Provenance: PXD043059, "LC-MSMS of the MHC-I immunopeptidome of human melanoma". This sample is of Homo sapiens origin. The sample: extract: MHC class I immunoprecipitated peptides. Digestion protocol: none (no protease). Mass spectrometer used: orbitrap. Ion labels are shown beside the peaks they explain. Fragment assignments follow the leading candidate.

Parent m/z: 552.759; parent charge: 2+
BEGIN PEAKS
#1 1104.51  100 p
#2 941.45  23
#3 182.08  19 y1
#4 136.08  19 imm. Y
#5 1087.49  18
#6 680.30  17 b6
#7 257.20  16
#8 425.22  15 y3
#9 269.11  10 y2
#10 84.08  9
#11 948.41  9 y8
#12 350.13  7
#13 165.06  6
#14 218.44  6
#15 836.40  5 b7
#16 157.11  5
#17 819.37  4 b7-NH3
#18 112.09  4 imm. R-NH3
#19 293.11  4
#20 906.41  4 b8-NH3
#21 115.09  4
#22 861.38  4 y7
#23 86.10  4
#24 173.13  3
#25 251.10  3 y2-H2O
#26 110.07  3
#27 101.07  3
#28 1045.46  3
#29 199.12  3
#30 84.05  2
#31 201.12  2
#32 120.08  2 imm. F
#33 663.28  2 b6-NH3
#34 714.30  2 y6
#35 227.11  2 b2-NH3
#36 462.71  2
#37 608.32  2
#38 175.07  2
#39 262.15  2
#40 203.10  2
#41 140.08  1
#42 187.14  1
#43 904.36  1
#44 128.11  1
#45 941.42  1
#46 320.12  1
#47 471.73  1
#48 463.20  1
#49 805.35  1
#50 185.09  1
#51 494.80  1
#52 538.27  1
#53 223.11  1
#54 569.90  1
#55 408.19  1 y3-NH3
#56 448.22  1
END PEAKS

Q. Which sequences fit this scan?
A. {"RSFSSDRSY": 0.99}

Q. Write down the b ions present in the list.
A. b6 and b7.